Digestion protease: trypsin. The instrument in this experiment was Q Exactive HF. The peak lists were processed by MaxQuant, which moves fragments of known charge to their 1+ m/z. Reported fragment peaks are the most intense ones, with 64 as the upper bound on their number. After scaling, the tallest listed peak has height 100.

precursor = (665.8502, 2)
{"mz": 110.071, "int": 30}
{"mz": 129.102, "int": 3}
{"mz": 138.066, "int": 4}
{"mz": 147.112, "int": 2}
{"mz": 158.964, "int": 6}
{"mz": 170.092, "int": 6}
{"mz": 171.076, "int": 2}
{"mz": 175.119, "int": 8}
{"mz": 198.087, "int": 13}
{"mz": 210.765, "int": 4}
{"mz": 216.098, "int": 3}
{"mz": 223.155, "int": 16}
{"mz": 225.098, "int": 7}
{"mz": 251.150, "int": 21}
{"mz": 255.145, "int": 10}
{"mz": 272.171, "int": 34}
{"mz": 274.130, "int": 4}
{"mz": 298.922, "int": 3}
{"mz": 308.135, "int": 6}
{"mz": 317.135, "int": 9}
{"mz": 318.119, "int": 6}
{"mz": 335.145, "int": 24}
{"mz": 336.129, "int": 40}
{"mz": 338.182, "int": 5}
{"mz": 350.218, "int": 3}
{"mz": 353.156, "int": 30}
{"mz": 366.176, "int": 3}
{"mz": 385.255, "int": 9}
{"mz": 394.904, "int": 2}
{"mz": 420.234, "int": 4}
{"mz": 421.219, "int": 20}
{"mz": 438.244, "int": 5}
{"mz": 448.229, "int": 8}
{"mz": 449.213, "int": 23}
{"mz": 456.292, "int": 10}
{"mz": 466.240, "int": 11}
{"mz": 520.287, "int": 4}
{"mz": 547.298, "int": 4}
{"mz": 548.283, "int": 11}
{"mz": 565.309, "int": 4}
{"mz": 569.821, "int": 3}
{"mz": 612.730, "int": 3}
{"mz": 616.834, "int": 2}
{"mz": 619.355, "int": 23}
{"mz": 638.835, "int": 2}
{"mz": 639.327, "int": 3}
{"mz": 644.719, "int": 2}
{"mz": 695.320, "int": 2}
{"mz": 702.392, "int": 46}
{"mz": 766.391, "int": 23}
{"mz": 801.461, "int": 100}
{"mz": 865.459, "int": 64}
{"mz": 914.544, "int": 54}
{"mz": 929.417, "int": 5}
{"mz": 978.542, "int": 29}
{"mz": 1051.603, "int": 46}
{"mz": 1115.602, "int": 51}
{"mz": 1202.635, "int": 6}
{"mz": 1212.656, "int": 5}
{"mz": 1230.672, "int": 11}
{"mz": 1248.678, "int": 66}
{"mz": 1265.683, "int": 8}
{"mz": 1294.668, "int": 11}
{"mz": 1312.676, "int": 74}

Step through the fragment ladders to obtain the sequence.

Given a precursor m/z of 665.8502 and a charge of 2+, the neutral mass equals 1329.686 Da.

From the C-terminus, the y series, with water plus one proton (19.018) as its origin:
y1 175.119: +156.101 = R
y2 272.171: +97.052 = P
y3 385.255: +113.084 = L/I
y4 456.292: +71.037 = A
y5 619.355: +163.063 = Y
y6 766.391: +147.036 = M(+15.99)
y7 865.459: +99.068 = V
y8 978.542: +113.083 = L/I
y9 1115.602: +137.060 = H
y10 1202.635: +87.033 = S
From the last y ion to the whole peptide (MH+): 128.06 = Q

b fragments, read from the N-terminus, starting with one proton (1.007):
b2 216.098: +215.091 = a gap, perhaps N + T, or Q + S
b3 353.156: +137.058 = H
b4 466.240: +113.084 = L/I
b5 565.309: +99.069 = V

This spectrum was matched to QSHIVM(+15.99)YAIPR, which has a computed mass of 1329.686 Da. Telling L from I takes more than these masses.

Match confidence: almost certain, 99%
Annotated peaks:
801.461: y7-CH4SO
865.459: y7
914.544: y8-CH4SO
1115.602: y9
1051.603: y9-CH4SO
702.392: y6-CH4SO
336.129: b3-NH3
272.171: y2
110.071: immonium H
353.156: b3
978.542: y8
335.145: b3-H2O
619.355: y5
766.391: y6
449.213: b4-NH3
251.150: int(HI)
223.155: int(HI-CO)
198.087: b2-H2O
548.283: b5-NH3
466.240: b4
456.292: y4
255.145: y2-NH3
385.255: y3
448.229: b4-H2O
175.119: y1
225.098: int(SH)
1202.635: y10
438.244: a4
929.417: b8-NH3
338.182: int(SHI)
565.309: b5
547.298: b5-H2O
216.098: b2
350.218: int(HIV)
695.320: b6-NH3